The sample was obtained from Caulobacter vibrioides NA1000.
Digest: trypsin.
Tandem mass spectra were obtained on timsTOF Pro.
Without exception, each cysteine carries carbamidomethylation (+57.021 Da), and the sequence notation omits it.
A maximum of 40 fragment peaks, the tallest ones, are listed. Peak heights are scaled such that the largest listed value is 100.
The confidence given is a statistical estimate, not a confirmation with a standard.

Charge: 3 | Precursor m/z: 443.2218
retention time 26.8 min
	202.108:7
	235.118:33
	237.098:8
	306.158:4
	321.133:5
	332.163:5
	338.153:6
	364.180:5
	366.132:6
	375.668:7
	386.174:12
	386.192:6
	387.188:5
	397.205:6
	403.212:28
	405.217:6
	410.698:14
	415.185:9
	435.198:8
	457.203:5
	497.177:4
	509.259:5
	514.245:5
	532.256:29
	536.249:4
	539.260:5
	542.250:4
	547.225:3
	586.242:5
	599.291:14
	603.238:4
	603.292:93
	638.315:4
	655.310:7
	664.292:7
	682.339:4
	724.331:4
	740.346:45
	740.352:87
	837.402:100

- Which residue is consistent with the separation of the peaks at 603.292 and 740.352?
  Subtraction gives 137.060, which matches the residue mass of histidine (H) (137.059).

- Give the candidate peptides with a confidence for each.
  IETFPHAEPMR - almost certain, 99%

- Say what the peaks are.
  {"y2": 306.158, "y3": 403.212, "y3^2": 202.108, "y4": 532.256, "y5": 603.292, "y6": 740.352, "y7": 837.402, "y3-NH3": 386.192, "y4-H2O": 514.245, "y7-NH3^2": 410.698, "internal-PH": 235.118, "internal-PHAE": 435.198}

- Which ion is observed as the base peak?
  m/z 837.402 is assigned as y7, that is, the last 7 residues (PHAEPMR), charge 1+.

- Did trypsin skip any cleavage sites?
  Zero.

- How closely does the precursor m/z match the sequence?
  The m/z calculates to 443.2203, so the error is +3.4 ppm.

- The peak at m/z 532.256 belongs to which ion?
  The peak at m/z 532.256 is the ion y4, which here means the last 4 residues (EPMR), charge 1+.